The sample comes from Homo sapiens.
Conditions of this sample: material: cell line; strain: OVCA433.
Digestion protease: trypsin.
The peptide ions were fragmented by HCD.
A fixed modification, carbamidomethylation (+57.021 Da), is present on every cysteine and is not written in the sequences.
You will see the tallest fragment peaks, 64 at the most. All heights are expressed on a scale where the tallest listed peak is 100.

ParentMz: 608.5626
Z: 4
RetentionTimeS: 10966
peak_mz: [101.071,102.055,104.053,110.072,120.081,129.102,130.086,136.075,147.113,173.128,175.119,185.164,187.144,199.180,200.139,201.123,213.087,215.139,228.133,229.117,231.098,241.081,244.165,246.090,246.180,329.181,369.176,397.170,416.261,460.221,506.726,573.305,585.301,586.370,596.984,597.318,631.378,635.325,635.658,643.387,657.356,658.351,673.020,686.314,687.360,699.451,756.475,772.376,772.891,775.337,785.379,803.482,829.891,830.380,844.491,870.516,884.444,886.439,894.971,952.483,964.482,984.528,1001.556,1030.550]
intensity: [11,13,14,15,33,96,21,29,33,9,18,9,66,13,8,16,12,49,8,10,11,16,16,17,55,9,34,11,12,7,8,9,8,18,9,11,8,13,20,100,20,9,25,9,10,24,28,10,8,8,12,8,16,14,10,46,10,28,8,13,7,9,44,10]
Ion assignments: 147.113 y1, 246.180 y2, 1030.550 y9, 894.971 y16++, 596.984 y16+++, 952.483 y17++, 635.325 y17+++, 673.020 y18+++, 129.102 y1-H2O, 130.086 y1-NH3, 241.081 b2-H2O, 397.170 b4-H2O, 102.055 a1, 231.098 a2, 597.318 y16+++ isotope, 635.658 y17+++ isotope
Rank 1: EEGVIDSSDKEIVAEAERLDVK, probability 0.90
Mods: none; Intensity explained: 29%; Cleavages seen: 6 of 21; Species: Homo sapiens; Precursor neutral mass: 2430.221 Da; Order not shown by the fragments: E1-V4, S7-V13, A14-D20